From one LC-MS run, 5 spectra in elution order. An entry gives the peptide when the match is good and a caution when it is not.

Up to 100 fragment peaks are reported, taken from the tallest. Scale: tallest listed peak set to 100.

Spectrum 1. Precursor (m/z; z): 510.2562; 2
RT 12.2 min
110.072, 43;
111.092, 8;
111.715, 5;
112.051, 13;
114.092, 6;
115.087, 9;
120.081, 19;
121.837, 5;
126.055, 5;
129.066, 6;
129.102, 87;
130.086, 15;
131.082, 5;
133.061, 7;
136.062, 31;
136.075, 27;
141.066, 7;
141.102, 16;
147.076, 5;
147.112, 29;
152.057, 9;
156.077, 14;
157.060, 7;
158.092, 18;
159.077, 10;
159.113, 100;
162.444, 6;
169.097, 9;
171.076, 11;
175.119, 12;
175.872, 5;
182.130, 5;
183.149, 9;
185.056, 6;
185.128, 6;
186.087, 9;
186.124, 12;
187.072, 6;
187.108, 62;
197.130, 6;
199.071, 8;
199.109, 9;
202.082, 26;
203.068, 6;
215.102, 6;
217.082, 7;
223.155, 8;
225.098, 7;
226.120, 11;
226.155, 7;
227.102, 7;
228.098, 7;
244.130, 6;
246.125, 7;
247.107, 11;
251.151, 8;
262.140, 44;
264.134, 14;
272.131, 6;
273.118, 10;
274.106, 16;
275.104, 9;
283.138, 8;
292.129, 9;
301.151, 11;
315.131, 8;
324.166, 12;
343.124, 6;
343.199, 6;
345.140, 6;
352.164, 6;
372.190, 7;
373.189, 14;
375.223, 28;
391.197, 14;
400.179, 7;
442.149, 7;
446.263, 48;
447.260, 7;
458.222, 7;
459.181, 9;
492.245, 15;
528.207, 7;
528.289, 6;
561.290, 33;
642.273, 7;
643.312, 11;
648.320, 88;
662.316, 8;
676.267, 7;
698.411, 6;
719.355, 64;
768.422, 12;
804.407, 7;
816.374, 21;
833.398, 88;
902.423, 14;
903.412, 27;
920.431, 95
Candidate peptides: {"VSNASDALDK": 0.99}
Modified residues: none
Chemical formula: C41H70N12O18
Precursor mass error: +4.6 ppm
Measured neutral mass: 1018.498 Da
Order not fixed by the main ion series: none
Ion assignments: 129.102 is y1-H2O, 130.086 is y1-NH3, 131.082 is internal AS-CO, 141.066 is internal AS-H2O, 147.112 is y1, 158.092 is internal NA-CO, 159.077 is internal AS, 159.113 is a2, 169.097 is b2-H2O, 185.056 is internal SD-H2O, 185.128 is internal AL, 186.087 is internal NA, 187.072 is internal DA, 187.108 is b2, 202.082 is internal SN, 203.068 is internal SD, 244.130 is y2-H2O, 262.140 is y2, 273.118 is internal SNA, 274.106 is internal ASD, 283.138 is b3-H2O, 301.151 is b3, 345.140 is internal ASDA, 372.190 is b4, 375.223 is y3, 446.263 is y4, 561.290 is y5, 648.320 is y6, 719.355 is y7, 816.374 is y8-NH3, 833.398 is y8, 902.423 is y9-H2O, 903.412 is y9-NH3, 920.431 is y9

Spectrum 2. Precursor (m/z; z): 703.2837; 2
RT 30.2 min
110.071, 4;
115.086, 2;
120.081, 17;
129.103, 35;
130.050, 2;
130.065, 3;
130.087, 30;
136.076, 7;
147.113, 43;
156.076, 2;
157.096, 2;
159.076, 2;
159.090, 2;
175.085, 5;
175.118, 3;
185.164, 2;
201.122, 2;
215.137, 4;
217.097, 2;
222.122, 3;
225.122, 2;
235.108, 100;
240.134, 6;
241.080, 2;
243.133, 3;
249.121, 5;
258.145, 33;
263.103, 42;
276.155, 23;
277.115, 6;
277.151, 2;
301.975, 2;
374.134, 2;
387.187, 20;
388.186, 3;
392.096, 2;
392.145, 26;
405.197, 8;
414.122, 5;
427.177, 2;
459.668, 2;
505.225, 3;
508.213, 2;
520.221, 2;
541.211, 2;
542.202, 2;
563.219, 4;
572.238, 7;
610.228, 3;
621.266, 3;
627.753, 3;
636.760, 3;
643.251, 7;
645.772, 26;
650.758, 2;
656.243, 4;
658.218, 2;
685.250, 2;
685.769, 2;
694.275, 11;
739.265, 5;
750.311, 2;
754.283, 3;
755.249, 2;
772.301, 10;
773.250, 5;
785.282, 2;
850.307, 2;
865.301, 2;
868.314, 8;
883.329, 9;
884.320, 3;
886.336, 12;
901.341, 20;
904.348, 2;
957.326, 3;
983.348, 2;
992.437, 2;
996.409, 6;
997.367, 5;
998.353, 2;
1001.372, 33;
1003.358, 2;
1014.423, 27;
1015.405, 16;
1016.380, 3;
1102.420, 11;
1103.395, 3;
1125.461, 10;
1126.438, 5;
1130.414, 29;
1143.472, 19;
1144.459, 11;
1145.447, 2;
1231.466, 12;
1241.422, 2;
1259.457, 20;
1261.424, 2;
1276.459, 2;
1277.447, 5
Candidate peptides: {"DFELEETDEEK and a sodium ion in place of a proton (+21.982 Da), position not fixed by the fragments": 0.90}
Measured neutral mass: 1404.553 Da
Ion assignments: 120.081 is F immonium, 129.103 is y1-H2O, 130.087 is y1-NH3, 147.113 is y1, 215.137 is internal EL-CO, 225.122 is internal EL-H2O, 235.108 is a2, 243.133 is internal EL, 258.145 is y2-H2O, 263.103 is b2, 276.155 is y2, 374.134 is b3-H2O, 387.187 is y3-H2O, 392.145 is b3, 405.197 is y3, 505.225 is b4, 520.221 is y4, 572.238 is y9++, 621.266 is y5, 636.760 is y10-H2O++, 645.772 is y10++, 694.275 is p-H2O++, 750.311 is y6, 883.329 is y7-H2O, 884.320 is y7-NH3, 886.336 is b7, 901.341 is y7, 983.348 is b8-H2O, 996.409 is y8-H2O, 1001.372 is b8, 1014.423 is y8, 1102.420 is a9, 1125.461 is y9-H2O, 1126.438 is y9-NH3, 1130.414 is b9, 1143.472 is y9, 1231.466 is a10, 1259.457 is b10

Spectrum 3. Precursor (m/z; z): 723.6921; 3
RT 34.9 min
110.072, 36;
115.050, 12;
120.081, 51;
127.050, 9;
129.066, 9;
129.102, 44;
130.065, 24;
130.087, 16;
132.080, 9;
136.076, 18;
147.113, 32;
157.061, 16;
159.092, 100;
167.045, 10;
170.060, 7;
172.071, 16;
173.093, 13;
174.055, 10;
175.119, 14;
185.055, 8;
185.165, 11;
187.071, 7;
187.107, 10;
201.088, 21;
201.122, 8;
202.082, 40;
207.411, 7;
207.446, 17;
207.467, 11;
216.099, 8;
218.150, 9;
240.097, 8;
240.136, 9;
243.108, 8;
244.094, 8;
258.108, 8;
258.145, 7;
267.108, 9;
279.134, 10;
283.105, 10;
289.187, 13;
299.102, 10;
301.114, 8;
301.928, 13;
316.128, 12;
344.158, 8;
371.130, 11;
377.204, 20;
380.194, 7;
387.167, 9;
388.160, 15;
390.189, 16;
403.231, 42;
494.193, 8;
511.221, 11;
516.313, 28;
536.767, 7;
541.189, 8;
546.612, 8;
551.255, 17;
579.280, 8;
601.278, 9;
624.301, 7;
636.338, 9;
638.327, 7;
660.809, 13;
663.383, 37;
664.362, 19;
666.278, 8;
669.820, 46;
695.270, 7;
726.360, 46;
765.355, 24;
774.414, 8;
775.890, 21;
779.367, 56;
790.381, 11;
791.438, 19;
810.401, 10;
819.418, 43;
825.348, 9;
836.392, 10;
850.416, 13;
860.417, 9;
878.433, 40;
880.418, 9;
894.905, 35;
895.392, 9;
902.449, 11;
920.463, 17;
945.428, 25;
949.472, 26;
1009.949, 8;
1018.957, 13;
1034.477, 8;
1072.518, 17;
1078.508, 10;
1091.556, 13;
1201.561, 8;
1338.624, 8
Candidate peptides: {"LGEHNIDGLEGNEQFINAAK": 0.75, "other": 0.25}
Measured neutral mass: 2168.054 Da
Ion assignments: 110.072 is H immonium, 120.081 is F immonium, 129.102 is y1-H2O, 130.087 is y1-NH3, 147.113 is y1, 201.122 is y2-NH3, 218.150 is y2, 283.105 is internal EGN-H2O, 289.187 is y3, 301.114 is internal EGN, 390.189 is b7++, 403.231 is y4, 516.313 is y5, 551.255 is b5, 663.383 is y6, 774.414 is y7-NH3, 779.367 is b7, 791.438 is y7, 836.392 is b8, 949.472 is b9, 1078.508 is b10, 1091.556 is y10

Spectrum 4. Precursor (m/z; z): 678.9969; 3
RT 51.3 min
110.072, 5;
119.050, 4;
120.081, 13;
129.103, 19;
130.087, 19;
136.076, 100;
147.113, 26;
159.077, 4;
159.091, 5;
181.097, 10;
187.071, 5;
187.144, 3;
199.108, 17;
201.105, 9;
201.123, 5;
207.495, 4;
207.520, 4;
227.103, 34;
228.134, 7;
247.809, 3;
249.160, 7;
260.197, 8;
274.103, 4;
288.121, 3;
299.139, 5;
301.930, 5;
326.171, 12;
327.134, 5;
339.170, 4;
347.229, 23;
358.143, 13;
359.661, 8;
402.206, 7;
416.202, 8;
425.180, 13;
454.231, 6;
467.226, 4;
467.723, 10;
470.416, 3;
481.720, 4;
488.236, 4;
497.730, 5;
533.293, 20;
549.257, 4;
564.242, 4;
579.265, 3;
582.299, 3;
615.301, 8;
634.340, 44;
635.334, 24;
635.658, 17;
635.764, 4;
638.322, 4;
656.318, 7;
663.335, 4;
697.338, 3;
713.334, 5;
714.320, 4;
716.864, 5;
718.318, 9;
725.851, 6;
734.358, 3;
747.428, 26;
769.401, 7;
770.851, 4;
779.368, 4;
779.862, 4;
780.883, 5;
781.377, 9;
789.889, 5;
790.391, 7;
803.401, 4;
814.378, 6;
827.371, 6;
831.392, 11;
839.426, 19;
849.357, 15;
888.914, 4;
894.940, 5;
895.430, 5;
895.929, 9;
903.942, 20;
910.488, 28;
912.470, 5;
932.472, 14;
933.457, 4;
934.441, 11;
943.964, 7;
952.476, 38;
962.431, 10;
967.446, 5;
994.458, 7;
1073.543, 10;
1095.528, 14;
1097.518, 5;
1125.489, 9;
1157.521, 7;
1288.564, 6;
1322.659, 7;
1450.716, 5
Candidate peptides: not identified
Measured neutral mass: 2033.969 Da

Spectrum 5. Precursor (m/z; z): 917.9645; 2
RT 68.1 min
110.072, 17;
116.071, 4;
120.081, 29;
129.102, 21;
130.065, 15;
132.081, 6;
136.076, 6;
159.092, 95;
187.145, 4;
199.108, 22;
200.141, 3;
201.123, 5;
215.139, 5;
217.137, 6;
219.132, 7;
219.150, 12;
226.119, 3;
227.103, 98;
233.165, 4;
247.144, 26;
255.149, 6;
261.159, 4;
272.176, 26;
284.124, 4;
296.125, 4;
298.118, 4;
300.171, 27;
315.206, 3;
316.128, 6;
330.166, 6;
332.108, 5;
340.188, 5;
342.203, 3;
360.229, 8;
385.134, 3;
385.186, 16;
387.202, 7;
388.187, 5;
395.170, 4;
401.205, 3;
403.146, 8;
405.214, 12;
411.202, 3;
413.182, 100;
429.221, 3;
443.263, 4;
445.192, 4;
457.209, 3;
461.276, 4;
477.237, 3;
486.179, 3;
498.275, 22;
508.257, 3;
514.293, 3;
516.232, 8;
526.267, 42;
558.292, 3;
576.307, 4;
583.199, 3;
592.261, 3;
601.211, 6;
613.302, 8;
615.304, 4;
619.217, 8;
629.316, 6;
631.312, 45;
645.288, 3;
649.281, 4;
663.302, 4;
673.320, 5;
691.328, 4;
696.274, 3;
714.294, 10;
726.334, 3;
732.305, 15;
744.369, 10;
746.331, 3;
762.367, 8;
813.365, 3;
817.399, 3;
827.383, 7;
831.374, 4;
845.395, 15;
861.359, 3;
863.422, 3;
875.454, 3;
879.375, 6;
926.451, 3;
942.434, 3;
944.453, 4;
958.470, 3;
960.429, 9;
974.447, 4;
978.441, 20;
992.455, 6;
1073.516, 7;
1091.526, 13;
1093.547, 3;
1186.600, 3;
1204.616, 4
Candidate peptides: {"VFITDDATDLIPEWLS": 0.99}
Modified residues: none
Chemical formula: C85H127N17O28
Precursor mass error: +5.9 ppm
Measured neutral mass: 1833.914 Da
Order not fixed by the main ion series: V1-F2, P12-E13, L15-S16
Ion assignments: 120.081 is F immonium, 159.092 is W immonium, 201.123 is y2-H2O, 219.132 is y2, 219.150 is a2, 247.144 is b2, 330.166 is internal ITD, 332.108 is internal TDD, 340.188 is internal IPE, 342.203 is internal DLI, 360.229 is b3, 387.202 is y3-H2O, 395.170 is internal PEW-H2O, 401.205 is internal ATDL, 403.146 is internal TDDA, 405.214 is y3, 413.182 is internal PEW, 443.263 is b4-H2O, 445.192 is internal ITDD, 461.276 is b4, 477.237 is internal FITD, 526.267 is internal IPEW, 558.292 is b5-H2O, 576.307 is b5, 613.302 is y5-H2O, 631.312 is y5, 673.320 is b6-H2O, 691.328 is b6, 762.367 is b7, 863.422 is b8, 960.429 is b9-H2O, 978.441 is b9, 1073.516 is b10-H2O, 1091.526 is b10, 1186.600 is b11-H2O, 1204.616 is b11

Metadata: Cleavage enzyme: trypsin. Acquisition: HCD on Q Exactive.